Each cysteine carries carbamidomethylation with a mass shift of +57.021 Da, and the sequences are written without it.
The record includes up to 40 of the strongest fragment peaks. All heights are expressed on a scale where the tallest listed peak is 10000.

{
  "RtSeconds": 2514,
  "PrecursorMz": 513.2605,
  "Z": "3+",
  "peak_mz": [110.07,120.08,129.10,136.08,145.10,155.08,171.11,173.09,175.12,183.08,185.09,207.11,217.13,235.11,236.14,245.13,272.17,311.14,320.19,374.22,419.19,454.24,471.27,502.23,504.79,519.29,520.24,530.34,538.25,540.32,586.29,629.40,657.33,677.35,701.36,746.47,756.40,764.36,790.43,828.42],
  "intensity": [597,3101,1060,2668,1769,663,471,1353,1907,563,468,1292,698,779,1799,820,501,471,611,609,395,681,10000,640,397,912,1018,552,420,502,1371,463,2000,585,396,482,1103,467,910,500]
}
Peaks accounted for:
- y1, 175.12
- y3, 374.22
- y4, 471.27
- y4^2, 236.14
- y5, 586.29
- y6, 657.33
- y7, 756.40
- b2, 173.09
- b5, 538.25
- y4-NH3, 454.24
- b2-H2O, 155.08
- b5-H2O, 520.24
- b7-H2O, 764.36
- a2, 145.10
- int VA, 171.11
- int AY-CO, 207.11
- int PF-CO, 217.13
- int AY, 235.11
- int PF, 245.13
- immonium F, 120.08
- immonium Y, 136.08
Match: TAYTTPFVADPAQR - confident, 99%
Modifications: none; Error: +1.6 ppm; Cleavages seen: 8 of 13; Source protein: Phosphoserine aminotransferase (serC, Q0RUF0); Protein positions: 294-307; Species: Frankia alni; Measured neutral mass: 1536.760 Da; Residues whose order the peaks leave open: T1-A2, Y3-T5, P6-F7, A12-Q13

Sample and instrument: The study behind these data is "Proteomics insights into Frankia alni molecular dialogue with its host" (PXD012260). This one is from Frankia alni ACN14a. Sample details: strain: ACN14a. Protease used: trypsin. Mass spectrometer: Q Exactive.